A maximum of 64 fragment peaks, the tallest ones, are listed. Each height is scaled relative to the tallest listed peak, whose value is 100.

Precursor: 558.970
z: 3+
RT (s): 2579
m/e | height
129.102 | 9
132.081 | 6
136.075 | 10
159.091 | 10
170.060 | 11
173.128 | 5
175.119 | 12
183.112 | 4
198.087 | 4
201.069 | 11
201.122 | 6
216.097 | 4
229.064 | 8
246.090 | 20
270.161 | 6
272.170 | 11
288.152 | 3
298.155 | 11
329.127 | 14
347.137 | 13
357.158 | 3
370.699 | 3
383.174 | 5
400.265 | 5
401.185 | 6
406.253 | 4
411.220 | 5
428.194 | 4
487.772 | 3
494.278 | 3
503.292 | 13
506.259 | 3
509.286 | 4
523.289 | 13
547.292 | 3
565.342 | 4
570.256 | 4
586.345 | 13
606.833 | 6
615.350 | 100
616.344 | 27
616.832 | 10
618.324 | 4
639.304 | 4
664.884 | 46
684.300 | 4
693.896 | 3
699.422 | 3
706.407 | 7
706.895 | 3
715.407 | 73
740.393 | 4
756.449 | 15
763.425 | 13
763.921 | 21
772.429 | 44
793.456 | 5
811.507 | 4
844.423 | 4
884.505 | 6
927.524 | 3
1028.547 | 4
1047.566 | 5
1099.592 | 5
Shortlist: {"MNTVIAALSRDTINR": "99%"}
Molecular formula: C69H123N23O23S; Protein match: Corticosteroid-binding globulin (SERPINA6, P08185); Residues: 273-287
Fragment annotation:
internal-TV-CO: 173.128
y1: 175.119
internal-TV-H2O: 183.112
internal-NT-H2O: 198.087
internal-TV: 201.122
internal-NT: 216.097
b2-NH3: 229.064
b2: 246.090
b3-H2O: 329.127
b3: 347.137
b4-H2O: 428.194
y8++: 487.772
y4: 503.292
y9++: 523.289
y11-NH3++: 606.833
y11++: 615.350
y5: 618.324
y12++: 664.884
y13-H2O++: 706.407
y13-NH3++: 706.895
y13++: 715.407
y14-H2O++: 763.425
y14-NH3++: 763.921
y14++: 772.429
y7-NH3: 844.423
y9-NH3: 1028.547
y10-NH3: 1099.592

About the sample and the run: Material from Homo sapiens was analysed. The sample was digested using trypsin. The technique used to fragment the peptides was HCD.